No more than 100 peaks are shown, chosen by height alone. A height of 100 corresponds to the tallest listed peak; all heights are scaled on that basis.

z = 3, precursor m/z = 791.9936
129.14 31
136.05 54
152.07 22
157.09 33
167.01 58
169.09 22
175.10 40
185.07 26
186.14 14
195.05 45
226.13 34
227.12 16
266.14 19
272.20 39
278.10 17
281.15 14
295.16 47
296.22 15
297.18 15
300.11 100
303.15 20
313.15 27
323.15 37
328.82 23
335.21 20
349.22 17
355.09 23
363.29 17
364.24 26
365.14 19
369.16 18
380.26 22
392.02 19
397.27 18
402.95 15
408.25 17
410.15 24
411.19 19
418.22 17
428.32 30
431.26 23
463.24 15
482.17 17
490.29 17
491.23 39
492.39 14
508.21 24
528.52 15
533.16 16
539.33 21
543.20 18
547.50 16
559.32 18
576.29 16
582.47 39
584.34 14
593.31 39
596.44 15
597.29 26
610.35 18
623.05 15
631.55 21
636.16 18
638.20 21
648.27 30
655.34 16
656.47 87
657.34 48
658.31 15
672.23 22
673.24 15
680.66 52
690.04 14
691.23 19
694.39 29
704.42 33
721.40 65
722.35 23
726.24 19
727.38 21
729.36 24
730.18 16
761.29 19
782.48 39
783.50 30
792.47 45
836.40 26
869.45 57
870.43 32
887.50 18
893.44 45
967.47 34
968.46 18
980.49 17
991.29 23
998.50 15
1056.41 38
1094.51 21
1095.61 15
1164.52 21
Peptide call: LS[+79.9663]PQGQQPVS[+79.9663]PQSGS[+79.9663]PQQQR, probability 0.98
Modifications: phosphorylation on S2, phosphorylation on S10 and phosphorylation on S15
Mass error: +1.6 ppm
Bonds covered: 9 of 19
Protein match: Synapsin-3 (Syn3, Q8JZP2)
Position in protein: 460-479
Protein's organism: Mus musculus
Order not shown by the fragments: L1-S2, P3-Q6, Q7-V9, S10-Q12, S13-S15
Interpreted peaks: y1-H2O at 157.09 | y1 at 175.10 | b2 at 281.15 | y2 at 303.15 | b4-H3PO4 at 408.25 | y3 at 431.26 | y4 at 559.32 | b6-H3PO4 at 593.31 | y11-H3PO4^2+ or b11-H2O^2+ at 631.55 | b12-H3PO4^2+ at 655.34 | y5 at 656.47 | y5 13C at 657.34 | y11^2+ at 680.66 | b6 at 691.23 | b12^2+ at 704.42 | b7-H3PO4 at 721.40 | b7-H3PO4 13C at 722.35 | b14-H3PO4^2+ at 727.38 | y7-H3PO4 at 782.48 | y8-H3PO4 at 869.45 | y8-H3PO4 13C at 870.43 | y8 at 967.47 | y8 13C at 968.46 | b9-NH3 or y18-H3PO4^2+ at 998.50

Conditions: Organism of origin: Mus musculus. Instrument for these spectra: Orbitrap Fusion Lumos. Fragment m/z values are accurate only to about 0.5.